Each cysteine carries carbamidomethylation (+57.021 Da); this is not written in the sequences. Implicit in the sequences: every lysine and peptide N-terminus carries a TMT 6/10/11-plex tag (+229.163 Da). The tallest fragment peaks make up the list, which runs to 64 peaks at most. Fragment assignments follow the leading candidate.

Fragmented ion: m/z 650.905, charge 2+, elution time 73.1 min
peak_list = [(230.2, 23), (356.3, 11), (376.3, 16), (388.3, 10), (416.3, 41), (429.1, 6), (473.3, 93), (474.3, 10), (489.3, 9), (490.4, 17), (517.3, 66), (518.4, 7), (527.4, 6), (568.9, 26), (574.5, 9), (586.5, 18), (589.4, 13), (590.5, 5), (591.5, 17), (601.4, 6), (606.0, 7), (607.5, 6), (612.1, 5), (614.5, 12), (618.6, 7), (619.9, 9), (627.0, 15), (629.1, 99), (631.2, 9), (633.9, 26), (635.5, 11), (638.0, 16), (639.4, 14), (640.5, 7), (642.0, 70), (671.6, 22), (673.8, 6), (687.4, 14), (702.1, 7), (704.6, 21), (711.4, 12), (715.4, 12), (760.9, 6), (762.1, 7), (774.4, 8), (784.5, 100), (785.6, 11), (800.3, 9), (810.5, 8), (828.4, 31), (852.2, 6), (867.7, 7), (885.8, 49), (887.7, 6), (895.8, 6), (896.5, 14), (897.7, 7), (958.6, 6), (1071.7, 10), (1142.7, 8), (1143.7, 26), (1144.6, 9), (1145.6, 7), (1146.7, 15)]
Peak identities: 376.3 = y1 +K, 473.3 = y2 +P, 586.5 = y3 +L, 687.4 = y4 +T, 784.5 = y5 +P, 885.8 = y6 +T, 416.3 = b1 +W, 517.3 = b2 +T, 614.5 = b3 +P, 715.4 = b4 +T, 828.4 = b5 +L, 867.7 = y6-H2O, 810.5 = b5-H2O, 388.3 = a1, 489.3 = a2, 642.0 = prec-H2O++, 474.3 = y2 isotope, 518.4 = b2 isotope, 785.6 = y5 isotope
Top hit: WTPTLPK
Certainty: confident, 99%
Not ruled out: none found
PTMs: only the fixed ones | Monoisotopic mass: 1299.7957 Da | Cleavages seen: 6 of 6 | From protein: Radial spoke head 1 homolog (RSPH1, Q8WYR4) | Position in protein: 220-226 | Measured neutral mass: 1299.795 Da | Stretches of unproven order: none

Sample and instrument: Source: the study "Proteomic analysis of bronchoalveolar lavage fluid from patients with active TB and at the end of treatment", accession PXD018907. The sample was sourced from Homo sapiens. Sample conditions: material: bronchoalveolar lavage fluid supernatant; mixed groups: active TB pretreatment and end of treatment in one TMT set; extract: albumin and IgG depleted, C18 StageTip fractionated peptides; fraction: fraction 8. Enzyme: trypsin. Data were collected with CID fragmentation on Orbitrap Fusion Lumos. Fragments were measured at unit resolution, so match them within 0.5 m/z.